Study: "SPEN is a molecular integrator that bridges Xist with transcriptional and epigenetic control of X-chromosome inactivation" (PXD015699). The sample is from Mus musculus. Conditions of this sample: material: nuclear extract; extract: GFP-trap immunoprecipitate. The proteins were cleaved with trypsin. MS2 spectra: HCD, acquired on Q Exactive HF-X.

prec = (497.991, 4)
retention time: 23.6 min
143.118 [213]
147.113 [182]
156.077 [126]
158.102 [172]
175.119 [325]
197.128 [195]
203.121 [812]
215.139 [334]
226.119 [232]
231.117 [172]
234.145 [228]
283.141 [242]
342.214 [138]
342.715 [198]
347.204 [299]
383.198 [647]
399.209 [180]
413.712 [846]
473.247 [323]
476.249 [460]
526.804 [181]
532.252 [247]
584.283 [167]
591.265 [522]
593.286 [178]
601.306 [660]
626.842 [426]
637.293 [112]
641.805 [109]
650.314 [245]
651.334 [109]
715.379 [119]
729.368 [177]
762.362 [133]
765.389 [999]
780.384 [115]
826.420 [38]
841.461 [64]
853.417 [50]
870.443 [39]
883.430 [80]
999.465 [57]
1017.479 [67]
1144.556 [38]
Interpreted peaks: y1+ 175.119 | y3+ 347.204 | y4+ 476.249 | y5+ 591.265 | b8+ 1017.479 | b10++ 593.286 | b11++ 650.314 | b8-H2O+ 999.465 | b10-H2O++ 584.283 | b11-NH3++ 641.805 | a2+ 215.139 | PAN internal 283.141
Interpretation: ELKHHENEPANVDEATR [0.90]
Mods: none; Theoretical neutral mass: 1987.9348 Da; Organism: Mus musculus; Order taken from the database: E1-E8, P9-A10, A15-T16